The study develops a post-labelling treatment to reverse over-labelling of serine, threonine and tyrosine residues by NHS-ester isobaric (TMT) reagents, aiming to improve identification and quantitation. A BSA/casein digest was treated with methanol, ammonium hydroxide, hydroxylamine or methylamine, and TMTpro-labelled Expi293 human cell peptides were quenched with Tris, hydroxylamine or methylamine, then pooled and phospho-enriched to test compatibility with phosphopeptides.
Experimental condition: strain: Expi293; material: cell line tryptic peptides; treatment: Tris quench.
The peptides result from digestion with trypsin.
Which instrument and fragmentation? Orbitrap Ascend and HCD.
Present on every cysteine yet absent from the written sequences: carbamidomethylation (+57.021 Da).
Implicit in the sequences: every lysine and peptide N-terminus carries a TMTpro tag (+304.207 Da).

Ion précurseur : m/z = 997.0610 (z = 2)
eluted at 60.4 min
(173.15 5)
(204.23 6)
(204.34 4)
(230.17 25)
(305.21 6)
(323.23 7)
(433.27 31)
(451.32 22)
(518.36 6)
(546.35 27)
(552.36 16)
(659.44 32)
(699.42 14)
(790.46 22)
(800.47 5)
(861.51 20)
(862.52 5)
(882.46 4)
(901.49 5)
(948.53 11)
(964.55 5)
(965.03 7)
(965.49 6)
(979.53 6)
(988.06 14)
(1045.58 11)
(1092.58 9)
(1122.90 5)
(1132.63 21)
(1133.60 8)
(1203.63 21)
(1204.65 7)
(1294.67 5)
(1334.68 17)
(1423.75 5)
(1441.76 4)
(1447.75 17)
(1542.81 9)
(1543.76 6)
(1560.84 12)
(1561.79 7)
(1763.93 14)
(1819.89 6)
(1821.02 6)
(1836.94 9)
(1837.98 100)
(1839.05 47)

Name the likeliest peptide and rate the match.
QILMASGSTTFTK
Match confidence: 0.99
Competing matches: none

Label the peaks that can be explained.
b1 (433.27), y1 (451.32), a2 (518.36), b2 (546.35), y2 (552.36), b3 (659.44), y3 (699.42), b4 (790.46), y4 (800.47), b5 (861.51), b6 (948.53), prec-H2O(2+) (988.06), y7 (1045.58), b8 (1092.58), y8 (1132.63), y9 (1203.63), b10 (1294.67), y10 (1334.68), b11-H2O (1423.75), b11 (1441.76), y11 (1447.75), b12 (1542.81), y12 (1560.84)

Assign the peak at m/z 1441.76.
The ion b11 accounts for m/z 1441.76: the first 11 residues (QILMASGSTTF), charge 1+.

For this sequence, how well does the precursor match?
m/z (calc) = 997.0678; error = -6.8 ppm.